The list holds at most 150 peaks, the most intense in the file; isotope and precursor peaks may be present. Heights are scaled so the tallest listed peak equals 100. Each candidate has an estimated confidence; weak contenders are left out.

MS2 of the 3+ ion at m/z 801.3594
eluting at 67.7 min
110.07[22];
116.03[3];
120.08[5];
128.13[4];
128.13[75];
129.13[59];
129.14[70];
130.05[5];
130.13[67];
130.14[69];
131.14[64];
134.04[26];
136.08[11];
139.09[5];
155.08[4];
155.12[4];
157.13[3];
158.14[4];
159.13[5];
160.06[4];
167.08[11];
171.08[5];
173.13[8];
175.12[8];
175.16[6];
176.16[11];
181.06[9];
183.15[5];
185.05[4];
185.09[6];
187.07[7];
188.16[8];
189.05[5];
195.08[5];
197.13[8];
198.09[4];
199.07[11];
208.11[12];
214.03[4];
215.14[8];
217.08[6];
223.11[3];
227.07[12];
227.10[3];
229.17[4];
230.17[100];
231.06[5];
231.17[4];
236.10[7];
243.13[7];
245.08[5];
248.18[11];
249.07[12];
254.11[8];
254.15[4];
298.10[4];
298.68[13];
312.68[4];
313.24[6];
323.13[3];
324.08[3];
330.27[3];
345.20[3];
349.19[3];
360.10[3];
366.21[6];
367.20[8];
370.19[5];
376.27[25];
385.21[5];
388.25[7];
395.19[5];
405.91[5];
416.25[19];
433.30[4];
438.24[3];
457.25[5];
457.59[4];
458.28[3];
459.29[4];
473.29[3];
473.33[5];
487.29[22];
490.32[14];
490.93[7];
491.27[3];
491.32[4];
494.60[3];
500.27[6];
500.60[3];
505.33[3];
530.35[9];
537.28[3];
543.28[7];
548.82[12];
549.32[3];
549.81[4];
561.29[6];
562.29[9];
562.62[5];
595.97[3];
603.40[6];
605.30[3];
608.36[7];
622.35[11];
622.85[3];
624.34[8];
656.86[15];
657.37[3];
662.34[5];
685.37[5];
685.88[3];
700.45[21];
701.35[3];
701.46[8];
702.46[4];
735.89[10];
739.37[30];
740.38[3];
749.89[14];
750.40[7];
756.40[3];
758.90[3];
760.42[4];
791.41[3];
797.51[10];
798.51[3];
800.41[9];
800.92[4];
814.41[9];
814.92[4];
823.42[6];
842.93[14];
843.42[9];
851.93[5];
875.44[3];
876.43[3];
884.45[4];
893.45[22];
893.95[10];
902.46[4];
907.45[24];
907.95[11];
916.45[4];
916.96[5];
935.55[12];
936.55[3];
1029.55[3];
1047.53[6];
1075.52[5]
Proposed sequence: [+229.1629]-WAHDK[+229.1629]FS[+79.9663]GEEGEIEDD 0.99
Molecular formula: C96[13C]8H151N22[15N]2O39P | Precursor mass error: +1.9 ppm | Intensity explained: 55% | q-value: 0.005 | Protein's organism: Homo sapiens | Precursor neutral mass: 2401.056 Da
Interpreted peaks: 230.17 (intact tag), 128.13 (reporter), 129.14 (reporter), 130.14 (reporter), 130.13 (reporter), 131.14 (reporter), 129.13 (reporter), 739.37 (b4), 134.04 (y1), 907.45 (b12-H3PO4²⁺), 487.29 (b2), 110.07 (Imm-H), 416.25 (b1), 656.86 (b7-H3PO4²⁺), 842.93 (b11-H3PO4²⁺), 749.89 (b9-H3PO4²⁺), 249.07 (y2), 548.82 (b5²⁺), 622.35 (b6²⁺), 907.95 (b12-H3PO4²⁺ M+1), 814.41 (b10-H3PO4²⁺), 843.42 (b11-H3PO4²⁺ M+1), 624.34 (b3), 388.25 (a1), 750.40 (b9-H3PO4²⁺ M+1), 685.37 (b8-H3PO4²⁺), 120.08 (Imm-F), 231.06 (y2-H2O), 370.19 (b4²⁺), 231.17 (intact tag M+1), 128.13 (reporter), 312.68 (b3²⁺), 814.92 (b10-H3PO4²⁺ M+1), 459.29 (a2), 549.32 (b5²⁺ M+1), 360.10 (y3-H2O), 657.37 (b7-H3PO4²⁺ M+1), 740.38 (b4 M+1), 116.03 (y1-H2O), 685.88 (b8-H3PO4²⁺ M+1), 622.85 (b6²⁺ M+1)

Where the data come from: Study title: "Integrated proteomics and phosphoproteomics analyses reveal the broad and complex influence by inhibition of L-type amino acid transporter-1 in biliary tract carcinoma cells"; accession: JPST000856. Taxonomy: Homo sapiens. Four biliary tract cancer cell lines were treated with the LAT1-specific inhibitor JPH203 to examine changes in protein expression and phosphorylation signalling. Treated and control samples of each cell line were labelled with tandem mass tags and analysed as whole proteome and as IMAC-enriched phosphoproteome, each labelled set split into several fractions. Recorded for this sample: strain: KKU-213; material: biliary tract cancer cells; extract: IMAC phosphopeptide enrichment. Cleaved with trypsin. Mass spectrometer: Q Exactive.